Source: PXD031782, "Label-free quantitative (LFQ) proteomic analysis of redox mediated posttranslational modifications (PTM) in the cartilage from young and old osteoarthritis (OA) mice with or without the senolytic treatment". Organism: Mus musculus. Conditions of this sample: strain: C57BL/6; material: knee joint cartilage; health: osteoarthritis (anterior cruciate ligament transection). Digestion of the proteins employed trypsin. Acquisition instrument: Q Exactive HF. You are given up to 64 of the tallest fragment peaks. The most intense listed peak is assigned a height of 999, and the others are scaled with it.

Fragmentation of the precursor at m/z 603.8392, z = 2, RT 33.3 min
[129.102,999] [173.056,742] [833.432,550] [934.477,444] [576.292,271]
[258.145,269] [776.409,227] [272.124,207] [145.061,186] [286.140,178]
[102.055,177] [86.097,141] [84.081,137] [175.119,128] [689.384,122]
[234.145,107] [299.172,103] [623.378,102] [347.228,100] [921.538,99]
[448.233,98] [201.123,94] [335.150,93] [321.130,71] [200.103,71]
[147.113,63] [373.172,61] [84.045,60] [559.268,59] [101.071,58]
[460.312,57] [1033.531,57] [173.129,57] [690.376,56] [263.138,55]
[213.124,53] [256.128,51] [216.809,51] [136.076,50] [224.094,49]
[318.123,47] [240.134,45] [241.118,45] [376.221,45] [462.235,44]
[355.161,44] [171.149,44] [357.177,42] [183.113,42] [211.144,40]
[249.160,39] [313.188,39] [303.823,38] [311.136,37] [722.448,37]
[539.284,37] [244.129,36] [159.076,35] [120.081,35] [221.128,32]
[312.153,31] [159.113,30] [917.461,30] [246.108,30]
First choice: (cam)-VEAQVYILSK (0.70); alternatively none of these (0.30)
Precursor neutral mass: 1205.664 Da
Peak assignments:
[129.102,999][a1+] [173.056,742][?] [833.432,550][?] [934.477,444][?] [576.292,271][?]
[258.145,269][a2+] [776.409,227][?] [272.124,207][?] [145.061,186][?] [286.140,178][b2+]
[102.055,177][imm E] [86.097,141][imm L/I] [84.081,137][imm K-NH3] [175.119,128][?] [689.384,122][?]
[234.145,107][y2+] [299.172,103][int. AQV] [623.378,102][y5+] [347.228,100][y3+] [921.538,99][y8+]
[448.233,98][?] [201.123,94][?] [335.150,93][?] [321.130,71][?] [200.103,71][?]
[147.113,63][y1+] [373.172,61][?] [84.045,60][imm E-H2O] [559.268,59][?] [101.071,58][imm Q]
[460.312,57][y4+] [1033.531,57][?] [173.129,57][?] [690.376,56][?] [263.138,55][?]
[213.124,53][?] [256.128,51][?] [216.809,51][?] [136.076,50][imm Y] [224.094,49][?]
[318.123,47][?] [240.134,45][?] [241.118,45][?] [376.221,45][int. VYI] [462.235,44][int. AQVY]
[355.161,44][?] [171.149,44][?] [357.177,42][b3+] [183.113,42][?] [211.144,40][?]
[249.160,39][?] [313.188,39][?] [303.823,38][?] [311.136,37][?] [722.448,37][y6+]
[539.284,37][?] [244.129,36][?] [159.076,35][?] [120.081,35][?] [221.128,32][?]
[312.153,31][?] [159.113,30][?] [917.461,30][?] [246.108,30][?]